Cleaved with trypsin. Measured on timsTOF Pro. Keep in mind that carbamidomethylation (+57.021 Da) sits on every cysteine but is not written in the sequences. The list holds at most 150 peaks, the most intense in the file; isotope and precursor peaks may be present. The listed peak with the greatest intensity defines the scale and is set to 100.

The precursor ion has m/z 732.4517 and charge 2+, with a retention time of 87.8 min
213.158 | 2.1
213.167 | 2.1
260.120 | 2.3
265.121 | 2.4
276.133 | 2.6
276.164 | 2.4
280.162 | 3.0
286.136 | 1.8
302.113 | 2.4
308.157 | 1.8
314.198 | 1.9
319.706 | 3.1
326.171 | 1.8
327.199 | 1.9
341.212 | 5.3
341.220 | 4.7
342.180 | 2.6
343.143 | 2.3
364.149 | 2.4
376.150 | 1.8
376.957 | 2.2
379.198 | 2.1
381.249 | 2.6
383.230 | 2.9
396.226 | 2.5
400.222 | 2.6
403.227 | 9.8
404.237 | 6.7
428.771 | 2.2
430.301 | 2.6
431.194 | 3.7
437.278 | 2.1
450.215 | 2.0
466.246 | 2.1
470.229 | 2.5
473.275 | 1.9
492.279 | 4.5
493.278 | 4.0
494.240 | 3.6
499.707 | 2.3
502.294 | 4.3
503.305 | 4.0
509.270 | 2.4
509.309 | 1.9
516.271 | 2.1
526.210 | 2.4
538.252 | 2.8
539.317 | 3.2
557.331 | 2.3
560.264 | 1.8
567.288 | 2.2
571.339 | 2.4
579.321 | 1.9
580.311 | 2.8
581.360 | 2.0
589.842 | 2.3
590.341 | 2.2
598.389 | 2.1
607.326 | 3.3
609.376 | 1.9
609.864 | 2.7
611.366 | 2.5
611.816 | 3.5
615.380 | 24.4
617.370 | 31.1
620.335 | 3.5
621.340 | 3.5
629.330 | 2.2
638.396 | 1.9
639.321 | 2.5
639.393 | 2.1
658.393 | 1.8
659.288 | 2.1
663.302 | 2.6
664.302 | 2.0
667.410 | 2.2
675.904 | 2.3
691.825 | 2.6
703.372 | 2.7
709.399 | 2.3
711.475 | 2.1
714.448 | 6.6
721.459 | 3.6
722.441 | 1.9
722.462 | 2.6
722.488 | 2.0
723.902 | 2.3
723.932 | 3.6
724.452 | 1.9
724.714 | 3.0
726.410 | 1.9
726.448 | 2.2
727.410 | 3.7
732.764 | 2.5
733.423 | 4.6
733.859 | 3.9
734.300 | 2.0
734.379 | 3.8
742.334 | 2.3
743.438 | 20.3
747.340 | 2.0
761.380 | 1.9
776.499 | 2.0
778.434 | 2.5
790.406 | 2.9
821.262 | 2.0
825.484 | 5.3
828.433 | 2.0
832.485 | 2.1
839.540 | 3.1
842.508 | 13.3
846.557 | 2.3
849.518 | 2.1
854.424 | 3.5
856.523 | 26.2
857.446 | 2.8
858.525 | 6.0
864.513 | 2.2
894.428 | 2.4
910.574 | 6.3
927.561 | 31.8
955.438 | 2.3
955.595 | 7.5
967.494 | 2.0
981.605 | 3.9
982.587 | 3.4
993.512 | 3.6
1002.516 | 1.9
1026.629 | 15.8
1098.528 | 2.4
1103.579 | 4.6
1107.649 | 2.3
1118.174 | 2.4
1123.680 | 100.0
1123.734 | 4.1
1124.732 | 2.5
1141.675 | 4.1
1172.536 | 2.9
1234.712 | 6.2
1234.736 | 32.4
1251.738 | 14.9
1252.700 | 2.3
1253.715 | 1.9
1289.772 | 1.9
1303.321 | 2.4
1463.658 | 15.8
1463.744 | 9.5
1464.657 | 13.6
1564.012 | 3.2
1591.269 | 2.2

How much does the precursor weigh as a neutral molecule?
1462.889 Da [(m/z − 1.00728) × 2].

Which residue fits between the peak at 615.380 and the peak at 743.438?
Between the peaks lies a gap of 128.058, matching glutamine (Q), for which the residue mass is 128.059.

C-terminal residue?
R, that is, arginine.

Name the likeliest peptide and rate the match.
* LVQPVALQLVLDR (0.99)

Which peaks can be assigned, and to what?
213.158  b2+
341.220  b3+
381.249  int PVAL
396.226  int QPVA
403.227  y3+
502.294  y4+
509.309  int PVALQ
615.380  y5+
617.370  y11-H2O++
675.904  y12++
721.459  b7+
722.462  b7+ isotope
723.932  prec-NH3++
726.410  y6-NH3+
743.438  y6+
832.485  b8-NH3+
849.518  b8+
856.523  y7+
927.561  y8+
1026.629  y9+
1123.680  y10+
1234.712  y11-NH3+
1251.738  y11+
1289.772  b12+

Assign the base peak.
Peak m/z 1123.680 -> y10+: the last 10 residues (PVALQLVLDR), charge 1+.

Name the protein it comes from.
Vitellogenin-like (LOC113039913, A0A6P6J7D4, Carassius auratus), residues 532 to 544 (other genes whose proteins hold it: 31).

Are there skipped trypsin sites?
Missed cleavages: none.